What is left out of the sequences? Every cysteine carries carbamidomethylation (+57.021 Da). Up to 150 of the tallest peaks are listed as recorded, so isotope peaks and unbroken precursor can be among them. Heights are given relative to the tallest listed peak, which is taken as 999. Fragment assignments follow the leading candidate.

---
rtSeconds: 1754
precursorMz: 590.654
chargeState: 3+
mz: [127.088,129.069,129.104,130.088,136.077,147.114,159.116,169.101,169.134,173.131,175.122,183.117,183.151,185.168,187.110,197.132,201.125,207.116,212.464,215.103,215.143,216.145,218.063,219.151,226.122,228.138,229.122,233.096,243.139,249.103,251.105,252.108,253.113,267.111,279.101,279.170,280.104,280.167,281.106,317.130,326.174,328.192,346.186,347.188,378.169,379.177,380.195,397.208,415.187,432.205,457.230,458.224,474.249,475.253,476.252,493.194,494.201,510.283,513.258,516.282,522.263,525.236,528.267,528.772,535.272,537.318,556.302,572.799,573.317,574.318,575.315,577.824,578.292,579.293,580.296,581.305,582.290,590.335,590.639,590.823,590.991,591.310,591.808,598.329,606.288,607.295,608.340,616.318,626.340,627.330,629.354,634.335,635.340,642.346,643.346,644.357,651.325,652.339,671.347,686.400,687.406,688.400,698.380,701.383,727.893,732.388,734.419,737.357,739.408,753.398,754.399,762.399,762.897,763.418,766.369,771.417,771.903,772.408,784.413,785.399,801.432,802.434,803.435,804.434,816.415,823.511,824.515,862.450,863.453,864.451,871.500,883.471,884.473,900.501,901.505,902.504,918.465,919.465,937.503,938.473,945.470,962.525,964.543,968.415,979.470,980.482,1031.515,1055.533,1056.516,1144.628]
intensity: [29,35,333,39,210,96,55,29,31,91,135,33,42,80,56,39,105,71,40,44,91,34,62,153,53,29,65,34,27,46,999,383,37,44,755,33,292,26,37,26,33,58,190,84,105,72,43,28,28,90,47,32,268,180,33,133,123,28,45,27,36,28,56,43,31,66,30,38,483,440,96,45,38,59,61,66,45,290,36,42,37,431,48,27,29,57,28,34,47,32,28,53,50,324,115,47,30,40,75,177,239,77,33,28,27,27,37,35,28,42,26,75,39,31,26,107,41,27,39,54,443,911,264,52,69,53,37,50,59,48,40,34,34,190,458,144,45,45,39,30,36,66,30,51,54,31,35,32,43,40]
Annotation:
m/z 175.12: y1
m/z 219.15: a2
m/z 432.21: y3
m/z 513.26: b4
m/z 528.27: y4-NH3
m/z 572.80: y9(2+)
m/z 626.34: b5
m/z 629.35: y10(2+)
m/z 642.35: y5
m/z 643.35: y5 M+1
m/z 739.41: b6
m/z 753.40: y6-NH3
m/z 754.40: y6-NH3 M+1
m/z 762.40: y12(2+)
m/z 762.90: y12(2+) M+1
m/z 871.50: y7
m/z 1031.52: y8
Top hit: FVEHILCTKPLPCR [about even]
Observed mass: 1768.940 Da

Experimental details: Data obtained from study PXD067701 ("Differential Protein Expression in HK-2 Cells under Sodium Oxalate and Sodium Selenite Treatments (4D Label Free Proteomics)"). Sample source (organism): Homo sapiens. Recorded for this sample: strain: HK-2; material: cells. Enzyme used for proteolysis: trypsin. Fragmentation: HCD; instrument: Q Exactive.